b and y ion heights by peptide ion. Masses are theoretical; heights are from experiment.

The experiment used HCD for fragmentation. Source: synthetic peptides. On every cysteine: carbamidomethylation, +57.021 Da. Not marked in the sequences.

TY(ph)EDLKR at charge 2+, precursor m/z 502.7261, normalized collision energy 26
> mz 175.119 intensity 31 "y1"
> mz 303.214 intensity 16 "y2"
> mz 330.687 intensity 1 "y5^2+"
> mz 345.085 intensity 67 "b2"
> mz 416.298 intensity 29 "y3"
> mz 452.202 intensity 36 "y6^2+"
> mz 474.127 intensity 17 "b3"
> mz 531.325 intensity 31 "y4"
> mz 589.154 intensity 28 "b4"
> mz 660.367 intensity 100 "y5"
> mz 702.238 intensity 7 "b5"
> mz 903.397 intensity 17 "y6"

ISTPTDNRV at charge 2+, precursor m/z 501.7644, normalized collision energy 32
> mz 118.086 intensity 6 "y1"
> mz 201.123 intensity 16 "b2"
> mz 302.171 intensity 4 "b3"
> mz 351.182 intensity 66 "y6^2+"
> mz 388.230 intensity 23 "y3"
> mz 401.706 intensity 34 "y7^2+"
> mz 503.257 intensity 9 "y4"
> mz 604.305 intensity 23 "y5"
> mz 701.358 intensity 100 "y6"
> mz 802.405 intensity 27 "y7"
> mz 889.437 intensity 36 "y8"

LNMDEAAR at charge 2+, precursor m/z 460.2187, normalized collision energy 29
> mz 175.119 intensity 12 "y1"
> mz 228.134 intensity 45 "b2"
> mz 246.156 intensity 7 "y2"
> mz 317.193 intensity 21 "y3"
> mz 346.655 intensity 2 "y6^2+"
> mz 446.236 intensity 54 "y4"
> mz 561.263 intensity 60 "y5"
> mz 692.303 intensity 100 "y6"
> mz 806.346 intensity 57 "y7"

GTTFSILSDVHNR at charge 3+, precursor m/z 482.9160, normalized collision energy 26
> mz 159.076 intensity 16 "b2"
> mz 175.119 intensity 2 "y1"
> mz 213.614 intensity 6 "y3^2+"
> mz 260.124 intensity 2 "b3"
> mz 263.148 intensity 23 "y4^2+"
> mz 289.162 intensity 10 "y2"
> mz 320.662 intensity 4 "y5^2+"
> mz 364.178 intensity 20 "y6^2+"
> mz 407.193 intensity 1 "b4"
> mz 420.720 intensity 47 "y7^2+"
> mz 426.221 intensity 20 "y3"
> mz 477.262 intensity 27 "y8^2+"
> mz 520.778 intensity 100 "y9^2+"
> mz 525.289 intensity 13 "y4"
> mz 594.312 intensity 52 "y10^2+"
> mz 640.316 intensity 15 "y5"
> mz 644.836 intensity 47 "y11^2+"
> mz 727.348 intensity 53 "y6"
> mz 840.432 intensity 37 "y7"
> mz 953.516 intensity 4 "y8"
> mz 1040.548 intensity 10 "y9"